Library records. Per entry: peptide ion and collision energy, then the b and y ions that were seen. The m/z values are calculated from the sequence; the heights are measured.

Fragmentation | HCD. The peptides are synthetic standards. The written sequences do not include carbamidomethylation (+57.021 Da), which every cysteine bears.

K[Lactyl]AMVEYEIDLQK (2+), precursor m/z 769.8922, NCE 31
147.113:26 = y1
272.160:81 = b2
275.171:19 = y2
388.255:25 = y3
403.201:100 = b3
454.740:2 = y7^2
462.213:2 = b7^2
502.269:7 = b4
503.282:17 = y4
519.261:2 = y8^2
576.268:6 = b9^2
616.366:11 = y5
631.312:5 = b5
634.316:2 = y10^2
745.409:14 = y6
908.472:18 = y7
923.418:3 = b7
1036.502:1 = b8
1037.515:35 = y8
1136.583:29 = y9
1151.529:2 = b9
1267.624:34 = y10
1338.661:7 = y11

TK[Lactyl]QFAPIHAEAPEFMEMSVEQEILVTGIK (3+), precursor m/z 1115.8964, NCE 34
147.113:42 = y1
260.197:10 = y2
302.171:69 = b2
317.218:46 = y3
418.266:100 = y4
430.230:46 = b3
517.334:55 = y5
577.298:16 = b4
598.309:10 = b10^2
630.419:57 = y6
633.828:10 = b11^2
648.335:20 = b5
743.503:21 = y7
746.875:9 = b13^2
820.409:21 = b14^2
872.545:37 = y8
950.451:15 = b16^2
1000.604:32 = y9
1066.568:11 = b9
1129.646:80 = y10
1195.611:42 = b10
1228.715:26 = y11
1266.648:73 = b11
1315.747:56 = y12
1446.787:31 = y13
1492.743:24 = b13
1575.830:16 = y14
1639.812:21 = b14

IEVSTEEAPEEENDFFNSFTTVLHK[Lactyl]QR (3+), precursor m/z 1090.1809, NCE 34
175.119:49 = y1
243.134:100 = b2
303.178:13 = y2
342.202:20 = b3
503.294:19 = y3
640.353:42 = y4
753.437:44 = y5
852.505:14 = y6
953.553:21 = y7
1054.600:21 = y8
1201.669:18 = y9
1288.701:25 = y10
1402.744:24 = y11
1549.812:22 = y12

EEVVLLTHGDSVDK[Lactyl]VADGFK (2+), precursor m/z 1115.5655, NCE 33
147.113:36 = y1
259.092:68 = b2
294.181:15 = y2
351.203:71 = y3
358.161:100 = b3
457.229:57 = b4
466.230:29 = y4
537.267:52 = y5
570.313:28 = b5
636.335:22 = y6
683.397:8 = b6
723.847:25 = y13^2
774.370:14 = y14^2
784.445:5 = b7
830.912:6 = y15^2
836.451:35 = y7
887.455:10 = y16^2
921.504:4 = b8
936.989:5 = y17^2
951.478:17 = y8
978.525:5 = b9
1050.547:4 = y9
1093.552:7 = b10
1137.579:23 = y10
1180.584:6 = b11
1252.606:11 = y11
1279.653:3 = b12
1309.627:65 = y12
1394.680:16 = b13
1446.686:46 = y13
1547.734:44 = y14
1594.796:11 = b14
1660.818:23 = y15
1693.864:7 = b15
1764.901:4 = b16
1773.902:13 = y16
1879.928:6 = b17

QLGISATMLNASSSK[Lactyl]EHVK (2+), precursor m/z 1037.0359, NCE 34
147.113:36 = y1
242.150:50 = b2
246.181:35 = y2
299.171:100 = b3
383.240:40 = y3
886.463:26 = y7
973.495:76 = y8
1044.532:43 = y9
1158.575:75 = y10
1271.659:62 = y11
1402.699:59 = y12
1503.747:51 = y13
1574.784:33 = y14
1661.816:53 = y15

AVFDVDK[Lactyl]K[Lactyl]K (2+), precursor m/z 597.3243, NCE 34
147.113:13 = y1
171.113:44 = b2
318.181:2 = b3
347.229:46 = y2
381.224:4 = y5^2
433.208:6 = b4
512.271:7 = y7^2
547.345:38 = y3
662.372:62 = y4
761.440:73 = y5
876.467:85 = y6
1023.536:100 = y7